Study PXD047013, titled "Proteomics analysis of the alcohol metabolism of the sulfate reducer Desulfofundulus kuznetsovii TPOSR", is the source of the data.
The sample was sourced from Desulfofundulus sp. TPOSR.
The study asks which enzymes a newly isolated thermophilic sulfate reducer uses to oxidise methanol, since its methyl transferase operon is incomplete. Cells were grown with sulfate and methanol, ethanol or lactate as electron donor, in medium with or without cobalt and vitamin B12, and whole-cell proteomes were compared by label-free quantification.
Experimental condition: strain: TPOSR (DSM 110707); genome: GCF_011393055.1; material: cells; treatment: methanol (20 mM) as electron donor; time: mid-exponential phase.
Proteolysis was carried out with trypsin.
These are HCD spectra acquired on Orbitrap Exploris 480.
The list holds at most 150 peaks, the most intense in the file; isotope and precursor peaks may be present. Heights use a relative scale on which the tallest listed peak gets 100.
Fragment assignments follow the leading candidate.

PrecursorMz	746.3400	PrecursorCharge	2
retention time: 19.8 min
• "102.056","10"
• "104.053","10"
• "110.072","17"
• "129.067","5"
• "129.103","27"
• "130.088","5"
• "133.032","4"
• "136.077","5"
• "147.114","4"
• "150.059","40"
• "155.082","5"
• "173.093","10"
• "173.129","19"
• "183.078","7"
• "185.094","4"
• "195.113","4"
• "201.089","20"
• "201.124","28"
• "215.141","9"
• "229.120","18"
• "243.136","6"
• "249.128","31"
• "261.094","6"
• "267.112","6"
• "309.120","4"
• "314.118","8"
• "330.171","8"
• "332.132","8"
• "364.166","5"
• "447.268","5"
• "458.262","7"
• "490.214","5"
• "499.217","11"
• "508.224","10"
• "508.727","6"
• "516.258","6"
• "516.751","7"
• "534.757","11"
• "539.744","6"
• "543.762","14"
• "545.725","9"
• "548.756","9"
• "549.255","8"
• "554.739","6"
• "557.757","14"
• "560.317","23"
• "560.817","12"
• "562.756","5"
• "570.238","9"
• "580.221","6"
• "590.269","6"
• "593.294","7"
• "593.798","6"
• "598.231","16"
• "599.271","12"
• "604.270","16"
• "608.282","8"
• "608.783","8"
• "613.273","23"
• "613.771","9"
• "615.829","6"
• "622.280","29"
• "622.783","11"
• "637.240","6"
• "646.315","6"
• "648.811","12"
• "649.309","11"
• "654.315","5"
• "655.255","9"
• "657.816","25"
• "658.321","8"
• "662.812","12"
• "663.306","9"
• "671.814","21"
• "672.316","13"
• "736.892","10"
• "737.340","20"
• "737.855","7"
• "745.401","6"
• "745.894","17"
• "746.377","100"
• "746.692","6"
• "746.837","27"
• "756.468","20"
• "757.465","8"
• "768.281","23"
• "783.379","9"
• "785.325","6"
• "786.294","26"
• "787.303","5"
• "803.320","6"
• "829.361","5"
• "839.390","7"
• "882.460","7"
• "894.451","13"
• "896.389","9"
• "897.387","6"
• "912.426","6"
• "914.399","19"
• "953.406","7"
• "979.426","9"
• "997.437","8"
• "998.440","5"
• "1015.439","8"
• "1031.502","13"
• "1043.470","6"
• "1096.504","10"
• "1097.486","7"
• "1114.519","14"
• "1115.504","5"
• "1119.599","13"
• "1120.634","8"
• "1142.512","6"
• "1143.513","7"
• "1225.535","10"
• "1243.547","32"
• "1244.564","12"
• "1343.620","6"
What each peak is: 102.056 = a1, 104.053 = immonium M, 110.072 = immonium H, 150.059 = y1, 173.093 = a2, 173.129 = int. TV-CO, 183.078 = b2-H2O, 201.089 = b2, 201.124 = int. TV, 229.120 = int. VE, 249.128 = y2, 261.094 = int. ME, 267.112 = int. EH, 314.118 = b3-H2O, 330.171 = int. TVE, 332.132 = b3, 458.262 = int. KTVE, 499.217 = b9-H2O++, 508.224 = b9++, 508.727 = b9++ M+1, 516.258 = y9++, 548.756 = b10-H2O++, 549.255 = b10-H2O++ M+1, 557.757 = b10++, 570.238 = a5, 580.221 = b5-H2O, 598.231 = b5, 613.273 = b11-H2O++, 613.771 = b11-H2O++ M+1, 622.280 = b11++, 622.783 = b11++ M+1, 637.240 = b6-H2O, 655.255 = b6, 662.812 = b12-H2O++, 663.306 = b12-NH3++, 671.814 = b12++, 672.316 = b12++ M+1, 737.340 = p-H2O++, 768.281 = b7-H2O, 786.294 = b7, 787.303 = b7 M+1, 894.451 = y8, 896.389 = b8-H2O, 897.387 = b8-H2O M+1, 914.399 = b8, 997.437 = b9-H2O, 998.440 = b9-H2O M+1, 1015.439 = b9, 1031.502 = y9, 1096.504 = b10-H2O, 1097.486 = b10-NH3, 1114.519 = b10, 1143.513 = y10-NH3, 1225.535 = b11-H2O, 1243.547 = b11
Best hit: EAMEHGMKTVEVM
Certainty: 99%
Mass error: +5.8 ppm
Intensity explained: 53%
Cleavages seen: 11 of 12
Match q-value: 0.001
Neutral mass: 1490.665 Da
Termini: one end was not made by the enzyme
Residues whose order the peaks leave open: E1-A2